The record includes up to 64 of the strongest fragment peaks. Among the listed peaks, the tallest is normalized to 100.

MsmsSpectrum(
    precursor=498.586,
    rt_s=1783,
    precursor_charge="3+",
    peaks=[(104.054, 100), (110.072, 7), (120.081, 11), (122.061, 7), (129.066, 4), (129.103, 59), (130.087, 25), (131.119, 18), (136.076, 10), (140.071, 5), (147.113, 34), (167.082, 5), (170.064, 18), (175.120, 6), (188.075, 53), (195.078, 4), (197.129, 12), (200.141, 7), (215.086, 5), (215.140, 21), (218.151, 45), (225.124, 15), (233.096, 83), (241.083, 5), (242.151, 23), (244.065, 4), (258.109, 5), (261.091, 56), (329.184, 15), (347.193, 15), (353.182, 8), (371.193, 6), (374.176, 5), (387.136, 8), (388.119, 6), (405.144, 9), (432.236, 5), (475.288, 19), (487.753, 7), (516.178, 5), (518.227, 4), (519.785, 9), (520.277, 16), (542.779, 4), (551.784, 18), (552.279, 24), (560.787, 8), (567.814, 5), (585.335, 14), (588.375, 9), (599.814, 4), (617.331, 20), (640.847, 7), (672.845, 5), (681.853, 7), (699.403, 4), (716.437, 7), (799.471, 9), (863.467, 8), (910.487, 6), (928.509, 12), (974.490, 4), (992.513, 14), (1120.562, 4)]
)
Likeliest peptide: MELQEM(ox)QLKEAK
Certainty: 0.50
Alternative assignments: MEIQEM(ox)QLKEAK - 0.50
I/L variants: identical fragment masses.
Observed mass: 1492.736 Da
Peak assignments (best match): 104.054 M immonium; 129.103 y1-H2O; 130.087 y1-NH3; 147.113 y1; 200.141 y2-H2O; 218.151 y2; 233.096 a2; 242.151 int LQ; 258.109 int QE; 261.091 b2; 329.184 y3-H2O; 347.193 y3; 353.182 int ELQ-H2O; 371.193 int ELQ; 374.176 b3; 387.136 int QEM(ox)-H2O; 405.144 int QEM(ox); 432.236 y7++; 475.288 y4; 487.753 y8-H2O++; 518.227 int LQEM(ox); 551.784 y9-H2O++; 552.279 y9-NH3++; 560.787 y9++; 585.335 y10-CH4SO++; 588.375 y5; 617.331 y10++; 672.845 y11-H2O++; 681.853 y11++; 699.403 y6-NH3; 716.437 y6; 799.471 y7-CH4SO; 863.467 y7; 928.509 y8-CH4SO; 992.513 y8; 1120.562 y9

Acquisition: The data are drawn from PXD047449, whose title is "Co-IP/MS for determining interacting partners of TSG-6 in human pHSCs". Organism: Homo sapiens. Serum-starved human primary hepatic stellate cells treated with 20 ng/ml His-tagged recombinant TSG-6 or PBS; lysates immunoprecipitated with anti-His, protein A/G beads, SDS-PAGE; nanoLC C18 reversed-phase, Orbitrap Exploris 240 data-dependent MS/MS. The sample: material: primary hepatic stellate cells; treatment: recombinant His-tagged TSG-6; time: 2 h; extract: anti-His tag co-immunoprecipitation. Proteins were cut into peptides with trypsin. Fragment ions were generated by HCD.